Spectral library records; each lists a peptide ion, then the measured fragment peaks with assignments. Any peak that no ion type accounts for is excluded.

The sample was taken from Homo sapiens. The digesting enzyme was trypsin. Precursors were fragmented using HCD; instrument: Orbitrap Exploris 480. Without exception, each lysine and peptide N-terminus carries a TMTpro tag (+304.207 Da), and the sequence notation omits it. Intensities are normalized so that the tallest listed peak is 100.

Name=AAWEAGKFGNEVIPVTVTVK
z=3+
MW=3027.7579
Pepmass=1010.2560
ProductMz  Abundance %  Ion
451.320  100.0  y1
1047.674  77.2  y7
885.474  72.3  b11^2
651.436  62.7  y3
305.214  56.9  tag ion
550.388  50.0  y2
762.410  42.3  b4
851.550  34.8  y5
991.550  34.2  b13^2
447.289  33.7  b2
935.011  33.4  b12^2
376.252  32.6  b1
298.176  25.8  int. PVT
820.956  22.6  b10^2
750.504  21.1  y4
661.889  18.4  b7^2
280.166  17.8  int. PVT-H2O
348.257  16.1  a1
890.470  16.0  b6
120.081  15.8  imm. F
833.448  15.6  b5
633.367  15.0  b3
735.422  14.4  b8^2
605.373  12.5  a3
1160.750  10.0  y8
763.933  8.9  b9^2
Estimated probability: 99%

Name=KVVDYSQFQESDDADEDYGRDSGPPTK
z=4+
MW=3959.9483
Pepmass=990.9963
ProductMz  Abundance %  Ion
525.844  100.0  b4^2
691.371  51.6  y10^2
746.475  46.8  y4
714.920  43.9  b7^2
136.076  42.4  imm. Y
451.320  39.7  y1
607.376  39.0  b5^2
650.892  37.9  b6^2
305.215  34.4  tag ion
418.796  27.5  b2^2
813.410  25.5  y12^2
369.263  24.7  b1^2
1381.736  22.9  y10
649.422  21.1  y3
120.081  20.7  imm. F
906.436  20.3  y14^2
1050.681  19.8  b4
890.533  19.0  y6
705.914  18.1  b7-H2O^2
803.494  16.4  y5
1129.498  15.2  y18^2
258.109  14.9  int. QE
963.955  13.5  y15^2
276.135  13.0  int. QF
1005.556  12.1  y7
Estimated probability: 99%

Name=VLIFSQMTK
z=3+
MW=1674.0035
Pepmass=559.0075
ProductMz  Abundance %  Ion
120.081  100.0  imm. F
517.367  77.6  b2
630.451  59.9  b3
404.283  40.7  b1
552.367  37.0  y2
451.320  32.8  y1
305.215  15.5  tag ion
683.408  11.8  y3
216.098  9.7  int. SQ
777.518  8.8  b4
376.288  8.6  a1
602.456  6.5  a3
235.108  5.3  int. FS
217.097  5.1  int. FS-H2O
846.540  4.0  b5-H2O
207.113  3.9  int. FS-CO
489.371  3.3  a2
794.440  3.1  y4-NH3
864.553  2.8  b5
198.087  2.7  int. SQ-H2O
665.398  2.5  y3-H2O
749.523  2.3  a4
276.688  2.0  y2^2
898.499  1.8  y5
397.232  1.6  y4-H2O^2
534.356  1.5  y2-H2O
233.096  1.5  int. MT
205.100  1.4  int. MT-CO
Estimated probability: 99%